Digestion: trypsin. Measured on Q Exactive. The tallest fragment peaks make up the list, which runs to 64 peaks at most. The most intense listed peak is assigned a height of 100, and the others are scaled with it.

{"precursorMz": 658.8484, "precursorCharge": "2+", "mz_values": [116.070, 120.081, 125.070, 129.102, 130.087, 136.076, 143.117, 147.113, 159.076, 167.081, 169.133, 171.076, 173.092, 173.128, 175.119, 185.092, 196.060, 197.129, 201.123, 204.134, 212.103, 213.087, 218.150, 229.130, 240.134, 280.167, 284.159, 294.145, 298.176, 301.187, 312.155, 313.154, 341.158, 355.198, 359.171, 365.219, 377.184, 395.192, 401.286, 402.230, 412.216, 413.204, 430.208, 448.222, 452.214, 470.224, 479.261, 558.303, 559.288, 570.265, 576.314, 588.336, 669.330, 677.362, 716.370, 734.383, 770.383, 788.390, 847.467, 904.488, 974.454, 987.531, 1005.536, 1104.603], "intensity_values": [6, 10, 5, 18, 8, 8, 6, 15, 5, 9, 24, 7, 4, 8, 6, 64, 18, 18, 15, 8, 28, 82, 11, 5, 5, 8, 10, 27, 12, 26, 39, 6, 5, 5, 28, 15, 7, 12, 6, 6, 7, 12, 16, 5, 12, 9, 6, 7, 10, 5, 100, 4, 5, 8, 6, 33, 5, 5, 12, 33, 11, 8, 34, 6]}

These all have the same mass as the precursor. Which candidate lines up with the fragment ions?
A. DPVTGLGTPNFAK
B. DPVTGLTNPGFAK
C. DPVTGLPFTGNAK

DPVTGLGTPNFAK, choice A. Tally of matched b and y ions: 15 for A, 12 for B and 11 for C.

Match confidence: secure, 99%
Annotated peaks: y5 576.314; b2 213.087; a2 185.092; b3 312.155; y10 1005.536; y7 734.383; y9 904.488; internal-PNF 359.171; internal-PN 212.103; b3-H2O 294.145; internal-PV-CO 169.133; internal-PV 197.129; y1-H2O 129.102; internal-PNFA 430.208; y1 147.113; y3 365.219; y2-NH3 201.123; b4 413.204; y8 847.467; internal-PVT 298.176; b5-H2O 452.214; b4-H2O 395.192; y2 218.150; y5-NH3 559.288; imm F 120.081; a3 284.159; b5 470.224; internal-PVT-H2O 280.167; y1-NH3 130.087; y10-H2O 987.531; y6 677.362; y7-H2O 716.370; y11 1104.603; y4 479.261; internal-TG 159.076; internal-PVTG 355.198